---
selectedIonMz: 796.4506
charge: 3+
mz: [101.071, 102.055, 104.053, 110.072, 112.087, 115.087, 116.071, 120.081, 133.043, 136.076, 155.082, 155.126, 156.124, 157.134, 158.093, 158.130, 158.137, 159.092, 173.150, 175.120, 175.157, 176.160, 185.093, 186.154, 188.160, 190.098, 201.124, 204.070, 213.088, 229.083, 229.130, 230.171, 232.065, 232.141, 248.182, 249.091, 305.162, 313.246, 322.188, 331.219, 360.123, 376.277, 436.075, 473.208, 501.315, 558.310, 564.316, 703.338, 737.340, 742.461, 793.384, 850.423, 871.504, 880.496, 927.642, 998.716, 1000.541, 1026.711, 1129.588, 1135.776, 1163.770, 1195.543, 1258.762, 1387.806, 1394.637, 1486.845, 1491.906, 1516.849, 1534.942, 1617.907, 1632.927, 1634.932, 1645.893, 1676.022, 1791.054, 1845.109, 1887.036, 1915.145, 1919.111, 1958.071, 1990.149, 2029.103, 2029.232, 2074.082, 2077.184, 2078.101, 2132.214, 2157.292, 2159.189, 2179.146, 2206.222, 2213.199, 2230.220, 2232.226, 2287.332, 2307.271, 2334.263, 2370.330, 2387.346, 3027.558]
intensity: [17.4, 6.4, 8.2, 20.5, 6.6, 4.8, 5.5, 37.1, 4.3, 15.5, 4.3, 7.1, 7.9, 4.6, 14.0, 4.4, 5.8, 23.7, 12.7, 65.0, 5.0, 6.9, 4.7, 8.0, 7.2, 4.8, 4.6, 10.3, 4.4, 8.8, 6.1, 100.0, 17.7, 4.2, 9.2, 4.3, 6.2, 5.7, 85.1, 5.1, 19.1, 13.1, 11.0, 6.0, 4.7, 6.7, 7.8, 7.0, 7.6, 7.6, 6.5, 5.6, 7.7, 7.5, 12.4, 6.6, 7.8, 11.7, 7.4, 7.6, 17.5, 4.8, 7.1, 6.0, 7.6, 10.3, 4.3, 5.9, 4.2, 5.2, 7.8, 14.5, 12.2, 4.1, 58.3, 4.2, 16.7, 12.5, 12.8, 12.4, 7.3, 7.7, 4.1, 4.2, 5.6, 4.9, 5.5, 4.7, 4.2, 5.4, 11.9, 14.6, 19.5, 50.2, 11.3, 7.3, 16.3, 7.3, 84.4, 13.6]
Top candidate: [TMT6plex]-MQLAK[Succinyl]K[TMT6plex]EEELQAALAR 80%; else anything else 20%
Ions assigned:
  101.071 Q immonium
  102.055 E immonium
  104.053 M immonium
  112.087 R-NH3 immonium
  158.093 y1-NH3
  175.120 y1
  229.130 y2-NH3
  230.171 cleaved tag
  501.315 y5
  742.461 y7
  871.504 y8
  1000.541 y9
  1129.588 y10
  1258.762 b6
  1387.806 b7
  1486.845 y11
  1516.849 b8
  1617.907 a9
  1645.893 b9
  1887.036 b11
  1958.071 b12
  2029.103 b13
  2387.346 precursor

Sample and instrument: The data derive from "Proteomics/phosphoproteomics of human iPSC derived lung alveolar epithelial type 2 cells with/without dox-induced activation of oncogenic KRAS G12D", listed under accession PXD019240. Species sampled: Homo sapiens. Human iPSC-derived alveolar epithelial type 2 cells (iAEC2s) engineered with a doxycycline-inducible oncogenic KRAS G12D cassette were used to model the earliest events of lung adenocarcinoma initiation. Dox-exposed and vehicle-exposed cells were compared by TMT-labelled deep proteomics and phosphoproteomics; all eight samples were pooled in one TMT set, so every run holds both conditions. The sample: strain: iPSC line with NKX2-1 GFP and SFTPC tdTomato reporters; material: iPSC-derived alveolar epithelial type 2 cells; genotype: doxycycline-inducible KRAS G12D in AAVS1; extract: whole proteome; tmt mix: doxycycline vs vehicle. The digesting enzyme was trypsin. Run on Q Exactive HF-X. Multiply charged fragments may be listed at their singly charged m/z, since the data were charge-deconvoluted.